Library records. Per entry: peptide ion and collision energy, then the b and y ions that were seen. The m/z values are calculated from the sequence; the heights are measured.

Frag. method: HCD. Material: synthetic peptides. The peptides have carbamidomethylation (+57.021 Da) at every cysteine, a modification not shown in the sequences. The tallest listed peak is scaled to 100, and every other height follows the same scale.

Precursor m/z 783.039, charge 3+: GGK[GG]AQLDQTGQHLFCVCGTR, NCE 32
115.050 4 b2
175.119 25 y1
333.188 11 y3
357.188 75 b3
428.225 36 b4
493.219 18 y4
556.284 11 b5
575.268 22 y9++
592.287 12 y5
667.808 8 y11++
669.368 4 b6
718.332 18 y12++
752.318 36 y6
782.361 31 y13++
839.875 45 y14++
878.415 8 b15++
896.417 54 y15++
899.386 100 y7
960.446 19 y16++
995.965 65 y17++
1012.470 66 y8
1149.529 52 y9
1277.588 9 y10
1334.609 26 y11
1435.657 20 y12
1678.742 6 y14

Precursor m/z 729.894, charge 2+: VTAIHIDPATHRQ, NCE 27
147.076 5 y1
201.123 3 b2
272.160 9 b3
303.178 3 y2
385.245 4 b4
440.236 4 y3
469.246 2 y8++
522.303 31 b5
537.776 50 y9++
541.284 3 y4
594.318 16 y10++
612.321 2 y5
629.836 18 y11++
635.388 21 b6
656.860 10 b12++
680.360 8 y12++
709.374 100 y6
750.414 38 b7
824.401 36 y7
918.504 2 b9
937.485 28 y8
1074.544 30 y9
1187.628 1 y10

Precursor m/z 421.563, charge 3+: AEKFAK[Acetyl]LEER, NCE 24
175.119 14 y1
201.087 23 b2
273.648 11 y4++
304.162 37 y2
329.182 7 b3
358.701 10 y5++
359.200 28 b6++
433.204 90 y3
467.753 2 y7++
476.250 10 b4
531.801 97 y8++
546.288 100 y4
547.287 34 b5
596.322 44 y9++
716.394 15 y5
717.393 37 b6
787.431 16 y6
830.477 2 b7
934.499 27 y7

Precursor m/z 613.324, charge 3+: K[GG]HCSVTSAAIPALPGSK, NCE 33
147.113 8 y1
234.145 5 y2
291.166 2 y3
335.200 32 y7++
380.204 4 b2
388.219 73 y4
414.195 3 b6++
457.711 5 b7++
493.230 12 b8++
501.303 9 y5
528.748 12 b9++
540.235 3 b3
572.340 6 y6
627.267 3 b4
669.393 100 y7
726.335 8 b5
782.477 6 y8
827.383 4 b6
853.514 6 y9
914.415 4 b7
985.452 9 b8
1056.489 35 b9
1169.573 5 b10

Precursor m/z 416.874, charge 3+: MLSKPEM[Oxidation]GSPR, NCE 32
175.119 5 y1
245.132 7 b2
272.172 7 y2
346.655 1 y6++
359.204 3 y3
395.182 90 y7++
416.225 20 y4
459.229 22 y8++
502.745 25 y9++
559.287 17 y10++
563.261 18 y5
692.303 12 y6
789.356 100 y7
917.451 2 y8
1004.483 1 y9

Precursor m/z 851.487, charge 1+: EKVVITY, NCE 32
182.081 7 y1
258.145 55 b2
283.129 22 y2
357.213 100 b3
456.282 72 b4
569.366 32 b5
670.413 10 b6

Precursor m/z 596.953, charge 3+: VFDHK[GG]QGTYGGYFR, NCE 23
175.119 4 y1
247.144 10 b2
381.682 16 y6++
435.217 21 b6++
463.728 9 b7++
485.251 4 y3
499.230 4 b4
514.251 40 b8++
542.272 23 y4
595.783 27 b9++
599.294 100 y5
624.294 11 b10++
645.815 6 y10++
714.344 11 y11++
734.336 4 b12++
762.357 61 y6
771.858 36 y12++
845.392 24 y13++
869.426 9 b6
920.426 22 y8
926.448 10 b7
1027.496 11 b8